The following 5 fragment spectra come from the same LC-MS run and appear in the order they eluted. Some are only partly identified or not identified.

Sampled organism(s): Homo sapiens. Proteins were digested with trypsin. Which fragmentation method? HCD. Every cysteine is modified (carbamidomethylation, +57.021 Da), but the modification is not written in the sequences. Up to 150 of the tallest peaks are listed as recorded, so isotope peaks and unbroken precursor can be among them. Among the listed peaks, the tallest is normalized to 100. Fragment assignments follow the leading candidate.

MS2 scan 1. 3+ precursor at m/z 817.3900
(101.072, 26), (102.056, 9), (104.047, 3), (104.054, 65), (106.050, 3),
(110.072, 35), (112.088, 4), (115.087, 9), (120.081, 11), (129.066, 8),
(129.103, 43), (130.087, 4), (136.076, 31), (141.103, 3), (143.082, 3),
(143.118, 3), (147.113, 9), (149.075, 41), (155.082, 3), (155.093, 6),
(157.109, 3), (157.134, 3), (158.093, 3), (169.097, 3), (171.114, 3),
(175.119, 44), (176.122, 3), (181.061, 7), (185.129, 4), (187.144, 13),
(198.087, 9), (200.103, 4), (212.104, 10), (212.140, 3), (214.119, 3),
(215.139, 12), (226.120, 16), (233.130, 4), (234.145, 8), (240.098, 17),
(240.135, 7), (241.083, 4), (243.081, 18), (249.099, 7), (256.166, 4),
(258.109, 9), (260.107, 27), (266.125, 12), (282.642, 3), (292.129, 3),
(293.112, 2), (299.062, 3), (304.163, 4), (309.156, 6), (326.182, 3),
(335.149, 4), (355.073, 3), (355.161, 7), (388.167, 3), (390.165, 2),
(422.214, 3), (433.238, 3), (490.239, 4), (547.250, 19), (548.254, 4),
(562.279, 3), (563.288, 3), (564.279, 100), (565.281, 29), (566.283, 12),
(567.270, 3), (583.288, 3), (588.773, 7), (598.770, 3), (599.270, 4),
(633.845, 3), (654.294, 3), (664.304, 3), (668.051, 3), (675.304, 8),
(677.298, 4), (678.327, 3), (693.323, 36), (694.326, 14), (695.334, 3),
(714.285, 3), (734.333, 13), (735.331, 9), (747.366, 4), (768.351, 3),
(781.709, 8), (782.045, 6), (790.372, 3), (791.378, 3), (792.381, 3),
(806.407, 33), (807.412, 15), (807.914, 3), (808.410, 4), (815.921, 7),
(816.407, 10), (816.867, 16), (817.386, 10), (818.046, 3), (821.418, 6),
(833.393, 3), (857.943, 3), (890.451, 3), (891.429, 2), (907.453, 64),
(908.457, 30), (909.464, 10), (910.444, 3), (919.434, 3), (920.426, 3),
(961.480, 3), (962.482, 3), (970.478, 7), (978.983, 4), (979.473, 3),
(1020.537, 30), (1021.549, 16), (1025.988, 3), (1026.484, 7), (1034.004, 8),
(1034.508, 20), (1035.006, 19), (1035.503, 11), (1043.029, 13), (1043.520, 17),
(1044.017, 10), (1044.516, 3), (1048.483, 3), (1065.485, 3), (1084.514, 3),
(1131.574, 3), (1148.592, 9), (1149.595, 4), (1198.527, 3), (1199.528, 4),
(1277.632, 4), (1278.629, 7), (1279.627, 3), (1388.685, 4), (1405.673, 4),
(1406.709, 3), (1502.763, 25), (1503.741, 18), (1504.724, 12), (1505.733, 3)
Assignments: 101.072 -> imm(Q); 102.056 -> imm(E); 104.054 -> imm(M); 112.088 -> imm(R-NH3); 136.076 -> imm(Y); 157.109 -> y1-H2O; 158.093 -> y1-NH3; 175.119 -> y1; 176.122 -> y1+i; 187.144 -> internal-LT-CO; 215.139 -> internal-LT; 226.120 -> internal-PQ; 240.098 -> internal-QE-H2O; 258.109 -> internal-QE; 282.642 -> y4²⁺; 293.112 -> internal-YE; 304.163 -> y2; 355.161 -> internal-PQE; 390.165 -> internal-EPY; 547.250 -> y4-NH3; 548.254 -> y4-NH3+i; 564.279 -> y4; 565.281 -> y4+i; 566.283 -> y4+2i; 675.304 -> y5-H2O; 693.323 -> y5; 694.326 -> y5+i; 695.334 -> y5+2i; 806.407 -> y6; 807.412 -> y6+i; 808.410 -> y6+2i; 817.386 -> precursor³⁺; 907.453 -> y7; 908.457 -> y7+i; 909.464 -> y7+2i; 1020.537 -> y8; 1021.549 -> y8+i; 1065.485 -> b17-NH3²⁺; 1131.574 -> y9-NH3; 1148.592 -> y9; 1149.595 -> y9+i; 1277.632 -> y10; 1388.685 -> y11-NH3; 1502.763 -> y12
Proposed peptide: [Acetyl]-MQQENM[Oxidation]KPQEQLTLEPYER [toss-up]; alternatively [Acetyl]-M[Oxidation]QQENMKPQEQLTLEPYER [toss-up]
The site of the modification is ambiguous.

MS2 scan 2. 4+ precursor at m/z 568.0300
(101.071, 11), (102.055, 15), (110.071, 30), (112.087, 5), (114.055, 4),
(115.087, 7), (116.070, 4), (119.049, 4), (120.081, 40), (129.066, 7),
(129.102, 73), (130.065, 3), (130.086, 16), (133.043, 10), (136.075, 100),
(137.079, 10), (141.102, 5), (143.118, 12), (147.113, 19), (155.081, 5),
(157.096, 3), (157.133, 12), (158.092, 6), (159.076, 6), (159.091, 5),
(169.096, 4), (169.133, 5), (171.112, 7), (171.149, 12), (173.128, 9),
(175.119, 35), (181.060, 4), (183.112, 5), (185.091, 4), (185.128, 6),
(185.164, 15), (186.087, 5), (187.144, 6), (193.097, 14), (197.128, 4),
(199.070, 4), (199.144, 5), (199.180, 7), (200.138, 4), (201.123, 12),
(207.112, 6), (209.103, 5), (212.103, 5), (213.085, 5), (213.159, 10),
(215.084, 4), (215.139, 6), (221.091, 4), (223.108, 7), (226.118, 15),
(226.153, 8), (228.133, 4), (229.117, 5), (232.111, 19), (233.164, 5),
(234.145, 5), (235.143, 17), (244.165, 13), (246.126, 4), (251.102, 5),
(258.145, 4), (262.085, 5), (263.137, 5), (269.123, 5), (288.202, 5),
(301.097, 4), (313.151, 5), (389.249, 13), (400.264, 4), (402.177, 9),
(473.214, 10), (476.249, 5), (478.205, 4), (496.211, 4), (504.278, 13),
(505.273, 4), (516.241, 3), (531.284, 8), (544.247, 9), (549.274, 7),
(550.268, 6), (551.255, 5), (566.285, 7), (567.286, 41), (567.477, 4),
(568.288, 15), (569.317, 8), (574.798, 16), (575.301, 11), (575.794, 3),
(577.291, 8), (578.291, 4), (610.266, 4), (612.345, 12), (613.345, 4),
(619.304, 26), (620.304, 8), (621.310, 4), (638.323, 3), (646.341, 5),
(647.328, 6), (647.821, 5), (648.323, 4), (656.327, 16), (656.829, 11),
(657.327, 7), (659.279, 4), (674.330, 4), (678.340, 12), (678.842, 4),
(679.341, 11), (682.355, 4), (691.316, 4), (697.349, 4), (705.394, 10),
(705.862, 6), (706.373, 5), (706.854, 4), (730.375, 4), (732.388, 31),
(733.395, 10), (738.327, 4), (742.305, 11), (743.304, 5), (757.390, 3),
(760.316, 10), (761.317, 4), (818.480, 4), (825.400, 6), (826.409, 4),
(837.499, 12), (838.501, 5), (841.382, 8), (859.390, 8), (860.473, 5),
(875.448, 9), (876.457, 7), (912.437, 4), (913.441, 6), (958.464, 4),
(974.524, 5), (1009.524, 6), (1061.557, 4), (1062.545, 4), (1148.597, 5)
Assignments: 110.071 -> imm(H); 112.087 -> imm(R-NH3); 136.075 -> imm(Y); 137.079 -> imm(Y)+i; 158.092 -> y1-NH3; 175.119 -> y1; 288.202 -> y2; 389.249 -> y3; 402.177 -> b3; 473.214 -> b4; 504.278 -> y4; 531.284 -> y9²⁺; 544.247 -> b5; 566.285 -> y10-NH3²⁺; 574.798 -> y10²⁺; 575.301 -> y10²⁺+i; 619.304 -> y5; 620.304 -> y5+i; 621.310 -> y5+2i; 647.328 -> y11-H2O²⁺; 647.821 -> y11-NH3²⁺; 648.323 -> y11-NH3²⁺+i; 656.327 -> y11²⁺; 656.829 -> y11²⁺+i; 657.327 -> y11²⁺+2i; 659.279 -> b6; 697.349 -> y12-NH3²⁺; 705.862 -> y12²⁺; 732.388 -> y6; 733.395 -> y6+i; 742.305 -> b7-H2O; 743.304 -> b7-H2O+i; 760.316 -> b7; 761.317 -> b7+i; 841.382 -> b8-H2O; 859.390 -> b8; 860.473 -> y7; 958.464 -> b9; 974.524 -> y8; 1061.557 -> y9; 1148.597 -> y10
Proposed peptide: YTHAAN[Deamidated]TVVYSSNKIDDTIR [very likely]
Modified residues: deamidation on N6
Formula: C98H153N27O35
Calculated mass: 2268.1022 Da
Precursor mass error: -5.0 ppm
Stretches of unproven order: Y1-H3

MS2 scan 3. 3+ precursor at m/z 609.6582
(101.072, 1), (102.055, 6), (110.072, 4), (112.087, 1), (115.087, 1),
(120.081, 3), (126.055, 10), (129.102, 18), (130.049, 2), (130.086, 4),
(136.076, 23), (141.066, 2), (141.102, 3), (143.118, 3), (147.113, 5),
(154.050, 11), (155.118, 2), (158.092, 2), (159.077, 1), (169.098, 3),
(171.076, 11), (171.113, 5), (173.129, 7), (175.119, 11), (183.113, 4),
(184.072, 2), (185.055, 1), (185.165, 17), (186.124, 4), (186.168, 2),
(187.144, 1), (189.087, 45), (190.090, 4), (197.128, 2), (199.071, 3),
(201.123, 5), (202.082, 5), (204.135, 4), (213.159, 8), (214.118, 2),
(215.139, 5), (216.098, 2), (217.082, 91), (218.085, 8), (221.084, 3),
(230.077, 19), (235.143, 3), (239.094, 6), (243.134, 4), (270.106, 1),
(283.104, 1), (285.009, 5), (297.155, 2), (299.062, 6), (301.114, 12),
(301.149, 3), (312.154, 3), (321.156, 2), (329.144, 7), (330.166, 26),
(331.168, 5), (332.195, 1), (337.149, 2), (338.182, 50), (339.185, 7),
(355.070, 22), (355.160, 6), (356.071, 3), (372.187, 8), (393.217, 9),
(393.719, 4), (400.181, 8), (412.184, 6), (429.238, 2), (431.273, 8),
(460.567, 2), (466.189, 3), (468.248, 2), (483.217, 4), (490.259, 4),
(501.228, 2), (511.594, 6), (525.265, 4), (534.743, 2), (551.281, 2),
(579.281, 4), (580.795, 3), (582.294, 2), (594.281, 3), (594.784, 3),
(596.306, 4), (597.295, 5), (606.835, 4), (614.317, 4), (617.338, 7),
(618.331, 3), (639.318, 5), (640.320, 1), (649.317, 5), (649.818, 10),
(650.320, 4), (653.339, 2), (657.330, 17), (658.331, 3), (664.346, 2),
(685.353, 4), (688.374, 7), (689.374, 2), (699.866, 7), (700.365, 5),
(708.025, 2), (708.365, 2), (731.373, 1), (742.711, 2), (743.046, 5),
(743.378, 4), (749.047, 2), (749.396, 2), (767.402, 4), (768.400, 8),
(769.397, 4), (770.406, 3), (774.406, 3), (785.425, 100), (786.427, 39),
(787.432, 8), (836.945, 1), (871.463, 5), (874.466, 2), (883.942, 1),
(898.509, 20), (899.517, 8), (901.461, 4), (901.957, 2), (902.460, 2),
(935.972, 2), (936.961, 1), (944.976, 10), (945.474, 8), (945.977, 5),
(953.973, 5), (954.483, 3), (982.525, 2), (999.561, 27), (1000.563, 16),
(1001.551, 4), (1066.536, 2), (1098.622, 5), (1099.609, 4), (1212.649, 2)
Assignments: 101.072 -> imm(Q); 102.055 -> imm(E); 112.087 -> imm(R-NH3); 129.102 -> y1-H2O; 130.086 -> y1-NH3; 141.102 -> internal-PA-CO; 143.118 -> internal-VA-CO; 147.113 -> y1; 169.098 -> internal-PA; 171.113 -> internal-VA; 173.129 -> internal-VT-CO; 183.113 -> internal-VT-H2O; 185.165 -> internal-LV-CO; 186.124 -> internal-NV-CO; 186.168 -> internal-LV-CO+i; 187.144 -> internal-TL-CO; 189.087 -> a2; 190.090 -> a2+i; 197.128 -> internal-TL-H2O; 199.071 -> b2-H2O; 201.123 -> internal-VT; 202.082 -> internal-N[Deamidated]N-CO; 213.159 -> internal-LV; 214.118 -> internal-NV; 215.139 -> internal-TL; 217.082 -> b2; 218.085 -> b2+i; 230.077 -> internal-N[Deamidated]N; 243.134 -> internal-EL; 301.114 -> internal-AN[Deamidated]N; 312.154 -> b3-H2O; 329.144 -> internal-N[Deamidated]NV; 330.166 -> b3; 331.168 -> b3+i; 355.160 -> internal-PAGE; 393.217 -> y7²⁺; 393.719 -> y7²⁺+i; 400.181 -> internal-VAN[Deamidated]N; 429.238 -> b4; 431.273 -> y3; 483.217 -> internal-PAGEQ; 606.835 -> y11²⁺; 617.338 -> y5; 639.318 -> internal-PAGEQR; 640.320 -> internal-PAGEQR+i; 664.346 -> y12²⁺; 688.374 -> y6; 689.374 -> y6+i; 699.866 -> y13²⁺; 700.365 -> y13²⁺+i; 768.400 -> y7-NH3; 769.397 -> y7-NH3+i; 770.406 -> y7-NH3+2i; 785.425 -> y7; 786.427 -> y7+i; 787.432 -> y7+2i; 898.509 -> y8; 899.517 -> y8+i; 982.525 -> y9-NH3; 999.561 -> y9; 1000.563 -> y9+i; 1098.622 -> y10
Proposed peptide: SELVAN[Deamidated]NVTLPAGEQRK [toss-up]; alternatively SELVANN[Deamidated]VTLPAGEQRK [long shot]
The site of the modification is ambiguous.

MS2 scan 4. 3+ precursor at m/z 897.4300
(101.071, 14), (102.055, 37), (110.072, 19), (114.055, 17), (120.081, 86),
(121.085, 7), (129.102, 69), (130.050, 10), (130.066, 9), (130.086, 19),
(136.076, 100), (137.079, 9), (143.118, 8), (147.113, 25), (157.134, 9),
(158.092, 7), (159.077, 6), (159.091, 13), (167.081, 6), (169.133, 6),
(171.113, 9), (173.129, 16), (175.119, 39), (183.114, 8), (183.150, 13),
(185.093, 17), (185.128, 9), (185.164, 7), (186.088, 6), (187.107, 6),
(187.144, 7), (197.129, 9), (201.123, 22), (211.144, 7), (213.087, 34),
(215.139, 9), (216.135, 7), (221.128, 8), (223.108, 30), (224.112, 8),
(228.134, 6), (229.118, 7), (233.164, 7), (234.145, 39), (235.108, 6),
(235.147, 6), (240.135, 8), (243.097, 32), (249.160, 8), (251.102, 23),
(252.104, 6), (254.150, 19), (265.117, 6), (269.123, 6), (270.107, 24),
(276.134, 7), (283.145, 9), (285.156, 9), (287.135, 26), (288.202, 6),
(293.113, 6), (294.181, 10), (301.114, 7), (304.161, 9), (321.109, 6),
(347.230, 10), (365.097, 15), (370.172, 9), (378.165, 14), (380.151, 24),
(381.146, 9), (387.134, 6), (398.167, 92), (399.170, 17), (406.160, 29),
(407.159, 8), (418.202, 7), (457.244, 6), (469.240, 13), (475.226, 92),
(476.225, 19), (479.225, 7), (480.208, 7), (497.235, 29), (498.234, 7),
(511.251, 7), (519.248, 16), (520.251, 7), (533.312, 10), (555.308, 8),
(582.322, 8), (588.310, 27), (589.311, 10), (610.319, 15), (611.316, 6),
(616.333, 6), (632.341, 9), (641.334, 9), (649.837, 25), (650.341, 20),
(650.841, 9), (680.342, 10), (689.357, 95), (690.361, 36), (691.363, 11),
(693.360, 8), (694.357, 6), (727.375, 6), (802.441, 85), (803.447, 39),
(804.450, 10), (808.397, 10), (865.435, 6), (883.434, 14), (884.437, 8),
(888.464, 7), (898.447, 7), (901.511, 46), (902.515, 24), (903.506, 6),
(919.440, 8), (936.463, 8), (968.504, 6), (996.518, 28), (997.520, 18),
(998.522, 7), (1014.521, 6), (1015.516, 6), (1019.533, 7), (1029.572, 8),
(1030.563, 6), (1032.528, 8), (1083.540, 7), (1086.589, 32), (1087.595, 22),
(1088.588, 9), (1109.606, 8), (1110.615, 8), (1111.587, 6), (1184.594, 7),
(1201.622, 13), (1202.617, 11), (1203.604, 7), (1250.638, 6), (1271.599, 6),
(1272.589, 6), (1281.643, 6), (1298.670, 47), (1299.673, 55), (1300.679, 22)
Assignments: 101.071 -> imm(Q); 102.055 -> imm(E); 136.076 -> imm(Y); 137.079 -> imm(Y)+i; 158.092 -> a2; 175.119 -> y1; 186.088 -> b2; 270.107 -> internal-PDG; 285.156 -> internal-GQV; 287.135 -> y2-NH3; 301.114 -> internal-DGQ; 304.161 -> y2; 398.167 -> internal-PDGQ; 399.170 -> internal-PDGQ+i; 418.202 -> y3; 475.226 -> y4; 476.225 -> y4+i; 497.235 -> internal-PDGQV; 498.234 -> internal-PDGQV+i; 588.310 -> y5; 589.311 -> y5+i; 610.319 -> internal-PDGQVI; 649.837 -> y12²⁺; 650.341 -> y12²⁺+i; 650.841 -> y12²⁺+2i; 689.357 -> y6; 690.361 -> y6+i; 691.363 -> y6+2i; 802.441 -> y7; 803.447 -> y7+i; 804.450 -> y7+2i; 901.511 -> y8; 902.515 -> y8+i; 1029.572 -> y9; 1086.589 -> y10; 1087.595 -> y10+i; 1184.594 -> y11-NH3; 1201.622 -> y11; 1202.617 -> y11+i; 1281.643 -> y12-NH3; 1298.670 -> y12; 1299.673 -> y12+i; 1300.679 -> y12+2i
Proposed peptide: [Carbamyl]-AAASSSPERSYELPDGQVITIGNER [very likely]
Modified residues: carbamylation on the N-terminus
Formula: C112H180N34O43
Calculated mass: 2689.2944 Da
Precursor mass error: -9.7 ppm
Stretches of unproven order: A1-A2, A3-L13

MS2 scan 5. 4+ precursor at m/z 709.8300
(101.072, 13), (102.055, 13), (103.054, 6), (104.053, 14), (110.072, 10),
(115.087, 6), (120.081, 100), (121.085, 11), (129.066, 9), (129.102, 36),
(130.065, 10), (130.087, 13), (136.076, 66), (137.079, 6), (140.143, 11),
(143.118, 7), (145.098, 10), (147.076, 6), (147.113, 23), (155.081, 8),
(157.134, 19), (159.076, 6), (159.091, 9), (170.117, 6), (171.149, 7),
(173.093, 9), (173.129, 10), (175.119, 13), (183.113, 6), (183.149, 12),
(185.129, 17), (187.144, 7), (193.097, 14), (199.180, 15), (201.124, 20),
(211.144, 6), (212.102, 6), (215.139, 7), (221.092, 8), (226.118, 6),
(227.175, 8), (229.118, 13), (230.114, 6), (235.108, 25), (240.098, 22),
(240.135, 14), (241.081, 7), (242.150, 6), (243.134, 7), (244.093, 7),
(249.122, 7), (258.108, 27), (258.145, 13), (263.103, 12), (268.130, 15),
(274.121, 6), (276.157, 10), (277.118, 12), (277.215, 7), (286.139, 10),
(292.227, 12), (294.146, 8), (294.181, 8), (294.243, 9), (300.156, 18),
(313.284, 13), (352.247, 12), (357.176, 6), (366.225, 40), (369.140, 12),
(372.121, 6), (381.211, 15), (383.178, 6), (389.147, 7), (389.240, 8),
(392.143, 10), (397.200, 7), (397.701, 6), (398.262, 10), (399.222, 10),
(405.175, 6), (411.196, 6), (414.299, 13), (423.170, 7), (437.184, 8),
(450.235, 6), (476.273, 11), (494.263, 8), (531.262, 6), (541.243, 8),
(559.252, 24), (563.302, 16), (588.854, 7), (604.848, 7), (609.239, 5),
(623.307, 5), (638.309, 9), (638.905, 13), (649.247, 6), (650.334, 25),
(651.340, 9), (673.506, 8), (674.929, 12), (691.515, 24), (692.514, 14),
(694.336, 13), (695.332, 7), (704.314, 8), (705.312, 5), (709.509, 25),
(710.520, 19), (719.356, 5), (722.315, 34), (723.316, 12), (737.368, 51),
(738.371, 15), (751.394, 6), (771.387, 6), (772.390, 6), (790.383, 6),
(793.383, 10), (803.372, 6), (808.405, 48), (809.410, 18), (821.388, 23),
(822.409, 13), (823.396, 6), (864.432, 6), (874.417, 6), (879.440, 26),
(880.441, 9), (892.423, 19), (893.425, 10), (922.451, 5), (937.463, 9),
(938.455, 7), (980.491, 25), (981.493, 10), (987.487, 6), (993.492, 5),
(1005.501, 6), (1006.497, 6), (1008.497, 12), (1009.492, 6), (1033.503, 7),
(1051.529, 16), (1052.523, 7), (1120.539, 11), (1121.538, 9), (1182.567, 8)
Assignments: 102.055 -> imm(E); 104.053 -> imm(M); 120.081 -> imm(F); 121.085 -> imm(F)+i; 129.102 -> y1-H2O; 130.087 -> y1-NH3; 136.076 -> imm(Y); 137.079 -> imm(Y)+i; 147.113 -> y1; 212.102 -> internal-AAS-H2O; 230.114 -> internal-AAS; 258.145 -> y2-H2O; 276.157 -> y2; 300.156 -> internal-ALD; 389.240 -> y3; 392.143 -> internal-DFE; 399.222 -> internal-VALD; 423.170 -> internal-CYV; 437.184 -> internal-LCY; 476.273 -> y4; 563.302 -> y5; 650.334 -> y6; 651.340 -> y6+i; 719.356 -> y7-H2O; 737.368 -> y7; 738.371 -> y7+i; 808.405 -> y8; 809.410 -> y8+i; 879.440 -> y9; 880.441 -> y9+i; 980.491 -> y10; 981.493 -> y10+i; 1033.503 -> y11-H2O; 1051.529 -> y11; 1052.523 -> y11+i; 1182.567 -> y12
Proposed peptide: [Carbamyl]-EKLCYVALDFENEMATAASSSSLEK [very likely]
Modified residues: carbamylation on the N-terminus
Formula: C120H190N30O45S2
Calculated mass: 2835.2943 Da
Precursor mass error: -1.2 ppm
Stretches of unproven order: E1-E13